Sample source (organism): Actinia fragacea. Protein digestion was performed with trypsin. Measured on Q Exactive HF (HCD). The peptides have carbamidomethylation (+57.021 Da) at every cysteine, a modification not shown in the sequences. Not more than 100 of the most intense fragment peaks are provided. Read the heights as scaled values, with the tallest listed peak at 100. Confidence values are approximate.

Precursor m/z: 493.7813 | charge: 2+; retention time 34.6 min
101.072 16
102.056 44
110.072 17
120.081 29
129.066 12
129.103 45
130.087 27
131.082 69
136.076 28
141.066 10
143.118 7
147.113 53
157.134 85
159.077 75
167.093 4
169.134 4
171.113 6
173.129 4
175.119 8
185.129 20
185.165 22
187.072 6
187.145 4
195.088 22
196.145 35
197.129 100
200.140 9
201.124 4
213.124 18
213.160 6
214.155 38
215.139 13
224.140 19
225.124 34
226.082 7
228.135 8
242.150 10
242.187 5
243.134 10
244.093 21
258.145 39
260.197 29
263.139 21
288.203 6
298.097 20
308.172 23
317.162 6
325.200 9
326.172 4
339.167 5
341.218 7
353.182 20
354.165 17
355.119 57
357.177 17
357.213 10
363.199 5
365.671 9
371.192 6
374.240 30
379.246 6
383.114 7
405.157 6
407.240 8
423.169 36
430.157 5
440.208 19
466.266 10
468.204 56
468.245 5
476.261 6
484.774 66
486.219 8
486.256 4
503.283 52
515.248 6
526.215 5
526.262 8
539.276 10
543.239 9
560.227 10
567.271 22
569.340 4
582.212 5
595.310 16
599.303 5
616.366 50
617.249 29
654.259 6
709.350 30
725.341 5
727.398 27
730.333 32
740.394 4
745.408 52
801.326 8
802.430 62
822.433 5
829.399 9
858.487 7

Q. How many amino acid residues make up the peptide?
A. The peptide has 9 residues.

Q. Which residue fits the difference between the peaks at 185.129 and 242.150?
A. The match is glycine (G): gap 57.021, residue mass 57.021.

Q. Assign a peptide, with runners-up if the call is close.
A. ALGEENLLK [probable, 90%]

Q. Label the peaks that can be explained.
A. y1 = 147.113; y2 = 260.197; y5 = 616.366; y6 = 745.408; y7 = 802.430; b2 = 185.129; b3 = 242.150; b4 = 371.192; y1-H2O = 129.103; y1-NH3 = 130.087; y2-H2O = 242.187; y6-H2O = 727.398; b3-H2O = 224.140; b4-H2O = 353.182; b7-H2O = 709.350; b8-H2O = 822.433; a2 = 157.134; a3 = 214.155; parent-H2O 2+ = 484.774; int(ENL-H2O) = 339.167; int(NLL) = 341.218; int(ENL) = 357.177; int(GEEN) = 430.157; int(EENL) = 486.219; imm E = 102.056

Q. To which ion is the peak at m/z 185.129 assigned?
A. m/z 185.129 is assigned as b2, that is, the first 2 residues (AL), charge 1+.

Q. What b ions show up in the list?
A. b2, b3 and b4.

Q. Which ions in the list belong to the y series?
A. y1, y2, y5, y6 and y7.

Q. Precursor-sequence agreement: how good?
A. Using the theoretical m/z of 493.7795, one obtains an error of +3.7 ppm.